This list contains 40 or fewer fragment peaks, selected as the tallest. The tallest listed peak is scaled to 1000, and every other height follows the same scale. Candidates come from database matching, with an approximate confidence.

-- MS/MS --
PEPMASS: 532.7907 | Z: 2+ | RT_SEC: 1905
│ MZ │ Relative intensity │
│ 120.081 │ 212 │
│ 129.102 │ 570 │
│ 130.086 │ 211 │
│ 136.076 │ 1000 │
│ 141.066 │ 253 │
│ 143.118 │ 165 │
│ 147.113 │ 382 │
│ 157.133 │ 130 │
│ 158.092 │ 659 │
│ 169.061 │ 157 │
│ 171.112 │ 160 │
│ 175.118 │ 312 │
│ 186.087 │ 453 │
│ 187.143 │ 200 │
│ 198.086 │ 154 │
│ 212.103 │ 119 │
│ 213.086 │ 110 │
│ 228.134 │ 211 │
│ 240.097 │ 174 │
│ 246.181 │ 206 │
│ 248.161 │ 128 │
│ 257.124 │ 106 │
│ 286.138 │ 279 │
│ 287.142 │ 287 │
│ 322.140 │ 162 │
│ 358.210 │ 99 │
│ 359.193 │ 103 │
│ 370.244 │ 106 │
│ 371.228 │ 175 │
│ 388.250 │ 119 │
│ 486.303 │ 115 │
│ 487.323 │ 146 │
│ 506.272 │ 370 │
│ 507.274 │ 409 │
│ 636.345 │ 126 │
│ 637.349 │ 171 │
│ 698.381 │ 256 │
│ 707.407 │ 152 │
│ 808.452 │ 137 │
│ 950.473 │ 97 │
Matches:
  NAATGYVQIK	secure, 99%
Modifications: none; Theoretical neutral mass: 1063.5662 Da; Cleavages seen: 5 of 9; Protein: Exported protein (PMI2361, B4EW49); Location: 61-70
Fragment assignments:
ion	m/z
y1	147.11
y4	487.32
y6	707.41
y7	808.45
b2	186.09
b3	257.12
y1-18	129.10
y1-17	130.09
y3-18	370.24
y3-17	371.23
b2-17	169.06
b3-17	240.10
a2	158.09
int VQ	228.13
int TGY	322.14
Y immonium	136.08

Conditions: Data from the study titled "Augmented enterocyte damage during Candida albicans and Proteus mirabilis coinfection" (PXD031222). The study's record names Candida albicans and Proteus mirabilis HI4320. The sample: strain: HI4320; medium: KBM cell culture medium; treatment: none (unconditioned medium); time: 5 h. Digestion of the proteins employed trypsin. The mass spectrometer was Q Exactive HF.